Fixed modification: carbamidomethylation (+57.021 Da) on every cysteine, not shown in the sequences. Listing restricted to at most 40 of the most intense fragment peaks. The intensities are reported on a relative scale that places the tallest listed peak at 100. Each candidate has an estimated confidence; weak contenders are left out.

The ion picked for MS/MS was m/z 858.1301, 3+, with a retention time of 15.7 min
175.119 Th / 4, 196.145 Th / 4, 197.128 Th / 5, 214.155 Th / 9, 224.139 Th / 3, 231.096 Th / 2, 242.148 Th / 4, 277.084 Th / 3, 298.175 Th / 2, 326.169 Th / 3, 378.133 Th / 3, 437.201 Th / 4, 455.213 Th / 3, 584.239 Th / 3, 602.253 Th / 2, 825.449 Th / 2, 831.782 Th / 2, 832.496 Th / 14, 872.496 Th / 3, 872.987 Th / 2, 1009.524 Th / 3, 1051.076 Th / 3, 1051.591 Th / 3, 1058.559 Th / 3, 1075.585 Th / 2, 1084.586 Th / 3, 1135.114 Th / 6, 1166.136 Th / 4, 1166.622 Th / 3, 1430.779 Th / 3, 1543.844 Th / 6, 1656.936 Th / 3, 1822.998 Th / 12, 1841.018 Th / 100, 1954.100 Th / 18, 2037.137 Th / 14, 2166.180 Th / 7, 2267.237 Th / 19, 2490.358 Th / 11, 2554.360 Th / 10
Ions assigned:
175.119 y(1)
832.496 y(7)
1075.585 y(10)
1430.779 y(13)
1543.844 y(14)
1656.936 y(15)
872.496 y(16)++
1841.018 y(17)
1954.100 y(18)
1051.076 y(19)++
1166.136 y(21)++
242.148 b(2)
1058.559 y(10)-NH3
1822.998 y(17)-H2O
2037.137 y(19)-CH4SO
2166.180 y(20)-CH4SO
2267.237 y(21)-CH4SO
224.139 b(2)-H2O
326.169 b(3)-NH3
455.213 b(4)-NH3
602.253 b(5)-NH3
214.155 a(2)
231.096 int TE
277.084 int EM[+15.9949]
298.175 int LPS
378.133 int TEM[+15.9949]
Peptide: QLTEM[+15.9949]LPSILNQLGADSLTSLRR (99%)
Molecular formula: C109H190N32O37S | Monoisotopic mass: 2571.3690 Da | Precursor mass error: -0.2 ppm | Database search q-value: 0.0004 | Measured neutral mass: 2571.368 Da

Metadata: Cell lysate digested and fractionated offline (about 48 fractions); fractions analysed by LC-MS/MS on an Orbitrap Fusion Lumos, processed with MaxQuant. Peptides were produced with trypsin as the protease. Acquisition instrument: Orbitrap Fusion Lumos.